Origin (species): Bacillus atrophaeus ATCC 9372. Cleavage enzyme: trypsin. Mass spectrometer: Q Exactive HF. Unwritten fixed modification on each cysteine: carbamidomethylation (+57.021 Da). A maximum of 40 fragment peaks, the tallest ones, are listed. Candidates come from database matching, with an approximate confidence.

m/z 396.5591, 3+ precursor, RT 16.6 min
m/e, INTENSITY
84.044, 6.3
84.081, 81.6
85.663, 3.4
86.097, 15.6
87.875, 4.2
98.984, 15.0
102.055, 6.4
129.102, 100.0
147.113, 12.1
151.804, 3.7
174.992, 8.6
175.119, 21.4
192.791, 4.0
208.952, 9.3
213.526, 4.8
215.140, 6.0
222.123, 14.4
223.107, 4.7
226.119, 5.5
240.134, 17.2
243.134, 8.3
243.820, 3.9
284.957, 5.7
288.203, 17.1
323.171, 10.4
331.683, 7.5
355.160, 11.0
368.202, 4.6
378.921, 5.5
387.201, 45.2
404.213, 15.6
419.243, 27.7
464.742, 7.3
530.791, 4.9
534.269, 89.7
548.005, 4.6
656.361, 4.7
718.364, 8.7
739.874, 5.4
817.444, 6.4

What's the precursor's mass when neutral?
First m/z − 1.00728, then × 3: 1186.655 Da.

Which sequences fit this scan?
KLEVADKAADK (very strong)

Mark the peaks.
84.044 = immonium E-H2O | 84.081 = immonium K-NH3 | 86.097 = immonium L/I | 102.055 = immonium E | 129.102 = y1-H2O | 147.113 = y1 | 404.213 = y4 | 419.243 = b8-H2O(2+) | 464.742 = y9-H2O(2+) | 656.361 = b6 | 817.444 = y8

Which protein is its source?
Lipoprotein (BATR1942_02175, A0ABN3Z653), residues 85 to 95.